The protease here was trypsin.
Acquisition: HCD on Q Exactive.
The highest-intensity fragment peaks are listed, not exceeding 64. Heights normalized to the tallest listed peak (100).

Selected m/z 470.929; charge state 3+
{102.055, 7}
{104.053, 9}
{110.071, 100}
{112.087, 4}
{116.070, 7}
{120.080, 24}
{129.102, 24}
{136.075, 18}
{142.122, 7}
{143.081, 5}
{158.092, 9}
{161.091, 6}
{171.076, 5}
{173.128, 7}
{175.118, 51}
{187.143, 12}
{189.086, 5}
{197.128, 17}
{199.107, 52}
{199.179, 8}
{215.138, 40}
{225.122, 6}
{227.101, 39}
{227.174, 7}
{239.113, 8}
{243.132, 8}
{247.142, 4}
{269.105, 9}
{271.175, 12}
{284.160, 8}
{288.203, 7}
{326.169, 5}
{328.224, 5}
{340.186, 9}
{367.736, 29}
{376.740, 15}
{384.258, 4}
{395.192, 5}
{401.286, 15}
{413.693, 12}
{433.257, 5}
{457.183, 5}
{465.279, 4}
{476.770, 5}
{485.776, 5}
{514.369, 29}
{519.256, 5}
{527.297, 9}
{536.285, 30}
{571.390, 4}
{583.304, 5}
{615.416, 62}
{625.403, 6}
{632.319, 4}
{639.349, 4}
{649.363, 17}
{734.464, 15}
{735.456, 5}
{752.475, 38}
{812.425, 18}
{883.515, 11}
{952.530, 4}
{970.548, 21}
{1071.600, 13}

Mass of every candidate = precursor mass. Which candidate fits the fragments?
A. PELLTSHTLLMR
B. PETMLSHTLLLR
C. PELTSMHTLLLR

Candidate C: PELTSMHTLLLR. Series b and y, matched ions: 4 for A, 8 for B and 13 for C.

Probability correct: 99%
Assigned peaks: 102.06 immonium E, 104.05 immonium M, 110.07 immonium H, 112.09 immonium R-NH3, 158.09 y(1)-NH3+, 161.09 TS-CO internal, 171.08 TS-H2O internal, 175.12 y(1)+, 187.14 LT-CO internal, 189.09 TS internal, 197.13 LT-H2O internal, 199.11 a(2)+, 199.18 LL-CO internal, 215.14 LT internal, 225.12 EL-H2O internal, 227.10 b(2)+, 227.17 LL internal, 239.11 HT internal, 243.13 EL internal, 269.11 MH internal, 271.18 y(2)-NH3+, 288.20 y(2)+, 328.22 TLL internal, 340.19 b(3)+, 367.74 y(6)-H2O++, 376.74 y(6)++, 384.26 y(3)-NH3+, 401.29 y(3)+, 433.26 y(7)-H2O++, 457.18 TSMH internal, 465.28 HTLL internal, 476.77 y(8)-H2O++, 485.78 y(8)++, 514.37 y(4)+, 527.30 y(9)-H2O++, 615.42 y(5)+, 734.46 y(6)-H2O+, 752.48 y(6)+, 883.52 y(7)+, 952.53 y(8)-H2O+, 970.55 y(8)+, 1071.60 y(9)+